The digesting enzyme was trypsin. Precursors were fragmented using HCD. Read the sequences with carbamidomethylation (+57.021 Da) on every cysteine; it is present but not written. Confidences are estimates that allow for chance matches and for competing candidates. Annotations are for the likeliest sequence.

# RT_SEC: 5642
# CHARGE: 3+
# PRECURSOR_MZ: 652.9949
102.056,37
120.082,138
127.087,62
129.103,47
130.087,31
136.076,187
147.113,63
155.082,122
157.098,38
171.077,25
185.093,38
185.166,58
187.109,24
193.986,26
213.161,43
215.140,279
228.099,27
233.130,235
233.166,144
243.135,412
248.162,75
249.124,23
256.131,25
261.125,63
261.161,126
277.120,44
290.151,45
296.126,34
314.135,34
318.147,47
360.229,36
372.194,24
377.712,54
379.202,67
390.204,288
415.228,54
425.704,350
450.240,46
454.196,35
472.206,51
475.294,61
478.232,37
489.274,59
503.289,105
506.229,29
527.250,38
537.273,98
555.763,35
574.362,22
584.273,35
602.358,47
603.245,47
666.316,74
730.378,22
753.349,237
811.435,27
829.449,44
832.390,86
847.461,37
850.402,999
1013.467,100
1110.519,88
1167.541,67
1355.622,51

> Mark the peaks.
  850.402 y8
  243.135 b2
  425.704 y8²⁺
  390.204 b3
  215.140 a2
  753.349 y7
  233.130 int PY-CO
  136.076 immonium Y
  233.166 int FI-CO
  120.082 immonium F
  261.161 int FI
  155.082 int GP
  503.289 b4
  1013.467 y9
  537.273 y5
  1110.519 y10
  832.390 y8-H2O
  248.162 y2
  666.316 y6
  1167.541 y11
  379.202 y3
  147.113 y1
  261.125 int PY
  127.087 int GP-CO
  475.294 a4
  489.274 int EFIV
  185.166 int IV-CO
  472.206 int PSESA
  1355.622 y13
  129.103 y1-H2O
  602.358 b5
  318.147 int GPY
  603.245 int PSESAM
  450.240 y4
  277.120 int EF
  829.449 b8-H2O
  213.161 int IV
  157.098 int PS-CO
  185.093 int PS
  102.056 immonium E
  847.461 b8
  360.229 int FIV
  584.273 y11²⁺
  555.763 y10²⁺
  296.126 int PSE-H2O
  314.135 int PSE
  130.087 y1-NH3
  256.131 int TGP
  372.194 b3-H2O
  187.109 int VS
  249.124 int EF-CO
  574.362 a5

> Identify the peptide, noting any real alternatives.
LEFIVSTGPYPSESAMTK - 99%

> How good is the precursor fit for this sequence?
The calculated value is m/z 652.9923, and the resulting error is +4.0 ppm.

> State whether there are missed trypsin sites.
The peptide contains none.